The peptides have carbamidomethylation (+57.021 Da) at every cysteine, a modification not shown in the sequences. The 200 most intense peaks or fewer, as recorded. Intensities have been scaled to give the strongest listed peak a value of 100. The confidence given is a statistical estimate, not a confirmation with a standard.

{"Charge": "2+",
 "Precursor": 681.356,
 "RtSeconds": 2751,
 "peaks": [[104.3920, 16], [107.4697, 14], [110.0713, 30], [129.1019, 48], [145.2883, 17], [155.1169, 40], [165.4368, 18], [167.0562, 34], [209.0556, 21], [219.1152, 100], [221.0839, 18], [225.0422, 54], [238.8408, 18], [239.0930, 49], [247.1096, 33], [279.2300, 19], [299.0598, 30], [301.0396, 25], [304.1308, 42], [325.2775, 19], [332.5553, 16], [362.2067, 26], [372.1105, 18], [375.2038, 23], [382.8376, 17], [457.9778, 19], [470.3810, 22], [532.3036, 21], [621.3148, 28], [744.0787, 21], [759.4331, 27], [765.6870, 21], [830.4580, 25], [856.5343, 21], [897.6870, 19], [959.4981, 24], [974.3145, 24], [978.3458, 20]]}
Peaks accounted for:
y4: 362.2067
y6: 532.3036
y9: 759.4331
y10: 830.4580
y11: 959.4981
b2: 247.1096
b3: 304.1308
y1-H2O: 129.1019
a2: 219.1152
Best hit: M[+15.9949]VGVEAGGLGIASGK
How sure: confident
Intensity explained: 33% | Protein's organism: Nitrospira moscoviensis | Residues whose order the peaks leave open: M1-V2, G7-L9, G10-I11, A12-K15

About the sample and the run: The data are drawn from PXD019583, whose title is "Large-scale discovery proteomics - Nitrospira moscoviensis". The sample originates from Nitrospira moscoviensis. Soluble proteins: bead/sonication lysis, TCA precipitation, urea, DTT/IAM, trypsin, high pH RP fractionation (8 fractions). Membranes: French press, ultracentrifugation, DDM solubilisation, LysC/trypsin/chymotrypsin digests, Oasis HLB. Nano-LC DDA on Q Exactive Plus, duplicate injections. The sample: run type: fraction series; strain: M-1; genome: NZ_CP011801.1; material: cells; medium: NOB mineral salts medium with nitrite; setting: membrane bioreactor, steady state; extract: soluble protein fraction, high pH reversed-phase fractionated; fraction: high pH fraction 5. Digest: trypsin.